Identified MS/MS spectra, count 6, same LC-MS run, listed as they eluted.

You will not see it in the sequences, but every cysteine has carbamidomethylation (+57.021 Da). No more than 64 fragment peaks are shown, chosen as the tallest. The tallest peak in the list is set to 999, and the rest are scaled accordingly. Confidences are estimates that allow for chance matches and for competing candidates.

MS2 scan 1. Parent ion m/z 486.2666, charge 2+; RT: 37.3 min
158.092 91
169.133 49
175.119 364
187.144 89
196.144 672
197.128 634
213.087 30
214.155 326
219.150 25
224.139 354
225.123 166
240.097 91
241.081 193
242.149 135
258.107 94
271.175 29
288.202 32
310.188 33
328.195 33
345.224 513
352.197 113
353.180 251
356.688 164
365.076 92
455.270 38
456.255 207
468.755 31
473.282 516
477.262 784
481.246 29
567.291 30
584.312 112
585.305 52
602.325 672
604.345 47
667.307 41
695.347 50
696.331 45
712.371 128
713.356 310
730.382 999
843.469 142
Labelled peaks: y1 175.12, y2 288.20, y3 345.22, y4 473.28, y5 602.33, y6 730.38, y7 843.47, b2 242.15, y1-NH3 158.09, y2-NH3 271.18, y3-NH3 328.20, y4-H2O 455.27, y4-NH3 456.26, y5-H2O 584.31, y6-H2O 712.37, y6-NH3 713.36, y6-H2O++ 356.69, b2-H2O 224.14, b2-NH3 225.12, b3-H2O 352.20, b3-NH3 353.18, b6-NH3 667.31, a2 214.16, parent-H2O++ 477.26, int(QE-H2O) 240.10, int(QE) 258.11
Top candidate: QLQEQGLR, almost certain
Backbone bonds with an ion: 7 of 7; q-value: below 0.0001; Protein's organism: Pseudomonas aeruginosa; Residues whose order the peaks leave open: none

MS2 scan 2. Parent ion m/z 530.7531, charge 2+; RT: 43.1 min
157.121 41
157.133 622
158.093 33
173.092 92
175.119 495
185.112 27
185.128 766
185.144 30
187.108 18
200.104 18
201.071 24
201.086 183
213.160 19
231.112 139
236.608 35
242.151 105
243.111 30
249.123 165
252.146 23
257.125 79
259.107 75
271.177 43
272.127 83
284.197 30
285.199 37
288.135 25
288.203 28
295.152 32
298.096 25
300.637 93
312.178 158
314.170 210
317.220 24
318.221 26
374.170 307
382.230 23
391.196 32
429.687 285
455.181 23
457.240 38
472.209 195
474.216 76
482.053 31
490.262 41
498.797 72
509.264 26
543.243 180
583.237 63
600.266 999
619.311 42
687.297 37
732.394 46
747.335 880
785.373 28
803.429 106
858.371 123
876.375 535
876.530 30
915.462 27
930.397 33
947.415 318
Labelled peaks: y1 175.12, y2 312.18, y3 472.21, y4 543.24, y4++ 272.13, y5 600.27, y5++ 300.64, y6 747.34, y6++ 374.17, y7 876.38, y8 947.42, y8++ 474.22, b2 185.13, b3 314.17, y1-NH3 158.09, y2-NH3 295.15, y3-NH3 455.18, y5-NH3 583.24, y7-H2O 858.37, y7-H2O++ 429.69, a2 157.13, int(AE-CO) 173.09, int(AE) 201.09, int(CH) 298.10
Top candidate: LAEFGACHR, almost certain
Backbone bonds with an ion: 8 of 8; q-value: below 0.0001; Protein's organism: Pseudomonas aeruginosa; Residues whose order the peaks leave open: none

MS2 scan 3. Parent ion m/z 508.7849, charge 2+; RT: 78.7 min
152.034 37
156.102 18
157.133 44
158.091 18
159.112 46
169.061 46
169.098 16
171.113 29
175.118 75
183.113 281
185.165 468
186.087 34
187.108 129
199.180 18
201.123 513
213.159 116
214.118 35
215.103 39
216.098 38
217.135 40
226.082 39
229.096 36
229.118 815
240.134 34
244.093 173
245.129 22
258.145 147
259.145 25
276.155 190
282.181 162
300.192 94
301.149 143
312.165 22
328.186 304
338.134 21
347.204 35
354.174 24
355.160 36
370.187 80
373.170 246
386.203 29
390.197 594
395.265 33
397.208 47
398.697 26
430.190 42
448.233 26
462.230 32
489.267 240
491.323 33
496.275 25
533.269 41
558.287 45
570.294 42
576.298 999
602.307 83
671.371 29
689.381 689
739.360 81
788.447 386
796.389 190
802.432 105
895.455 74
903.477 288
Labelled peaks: y2 276.16, y3 390.20, y4 489.27, y5 576.30, y6 689.38, y7 788.45, y8 903.48, b2 229.12, b3 328.19, y2-H2O 258.15, y3-NH3 373.17, y5-H2O 558.29, y6-H2O 671.37, a2 201.12, a3 300.19, int(SV-CO) 159.11, int(SV-H2O) 169.10, int(VI-CO) 185.17, int(SV) 187.11, int(VI) 213.16, int(VN) 214.12, int(DV) 215.10, int(NE-CO) 216.10, int(NE-H2O) 226.08, int(NE) 244.09, int(SVN) 301.15, int(SVNE) 430.19
Top candidate: LDVISVNEK, almost certain
Backbone bonds with an ion: 7 of 8; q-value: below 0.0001; Protein's organism: Pseudomonas aeruginosa; Residues whose order the peaks leave open: E8-K9

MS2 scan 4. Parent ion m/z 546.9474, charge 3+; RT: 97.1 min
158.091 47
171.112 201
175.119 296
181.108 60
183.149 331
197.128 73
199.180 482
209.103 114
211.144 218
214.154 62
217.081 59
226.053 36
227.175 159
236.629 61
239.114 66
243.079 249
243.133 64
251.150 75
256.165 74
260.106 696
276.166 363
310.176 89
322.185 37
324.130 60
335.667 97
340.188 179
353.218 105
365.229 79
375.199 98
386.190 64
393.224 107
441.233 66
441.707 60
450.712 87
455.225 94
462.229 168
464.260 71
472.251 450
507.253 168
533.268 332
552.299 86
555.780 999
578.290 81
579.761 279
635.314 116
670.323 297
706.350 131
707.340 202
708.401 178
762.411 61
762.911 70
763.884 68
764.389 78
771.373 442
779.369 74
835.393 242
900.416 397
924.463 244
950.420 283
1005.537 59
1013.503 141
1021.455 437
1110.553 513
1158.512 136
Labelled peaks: y1 175.12, y2 276.17, y4 462.23, y5 533.27, y6 670.32, y6++ 335.67, y7 771.37, y7++ 386.19, y8 900.42, y8++ 450.71, y9 1013.50, y9++ 507.25, y10 1110.55, y10++ 555.78, b2 260.11, y1-NH3 158.09, y8-H2O++ 441.71, b2-NH3 243.08, int(IG) 171.11, int(HA-CO) 181.11, int(PL-CO) 183.15, int(VP) 197.13, int(HA) 209.10, int(PL) 211.14, int(TH) 239.11, int(LE) 243.13, int(PLE) 340.19, int(PLET) 441.23, int(PLETH) 578.29
Top candidate: MQIGVPLETHAGETR, almost certain
Backbone bonds with an ion: 10 of 14; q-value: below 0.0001; Protein's organism: Pseudomonas aeruginosa; Residues whose order the peaks leave open: M1-Q2, I3-V5, G12-E13

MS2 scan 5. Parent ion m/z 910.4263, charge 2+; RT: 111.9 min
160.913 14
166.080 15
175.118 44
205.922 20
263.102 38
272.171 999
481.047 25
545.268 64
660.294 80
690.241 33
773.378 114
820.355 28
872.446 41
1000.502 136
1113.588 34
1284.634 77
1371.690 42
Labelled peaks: y1 175.12, y2 272.17, y5 545.27, y6 660.29, y7 773.38, y8 872.45, y9 1000.50, y10 1113.59, y13 1371.69, b7-NH3 690.24, int(DF) 263.10
Top candidate: ADFDSGNIQVIDASDPR, almost certain
Backbone bonds with an ion: 9 of 16; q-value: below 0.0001; Protein's organism: Pseudomonas aeruginosa; Residues whose order the peaks leave open: A1-D4, S5-N7, A13-D15

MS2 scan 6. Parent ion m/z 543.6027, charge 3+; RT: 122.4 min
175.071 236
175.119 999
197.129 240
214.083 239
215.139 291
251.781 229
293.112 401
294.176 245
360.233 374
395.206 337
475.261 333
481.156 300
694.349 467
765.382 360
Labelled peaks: y1 175.12, y3 395.21, y6 694.35, y7 765.38, b2 215.14, b2-H2O 197.13
Top candidate: LTSADVNYADALGYR, highly likely
Backbone bonds with an ion: 5 of 14; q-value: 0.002; Protein's organism: Pseudomonas aeruginosa; Residues whose order the peaks leave open: L1-T2, S3-Y8, D10-L12, G13-Y14

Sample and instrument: The sample material stems from Pseudomonas aeruginosa PAO1. Conditions of this sample: material: cells; medium: M9 minimal medium; time: 16 h (mid-log phase). Peptides were produced with trypsin as the protease. The mass spectrometer used for acquisition was Q Exactive.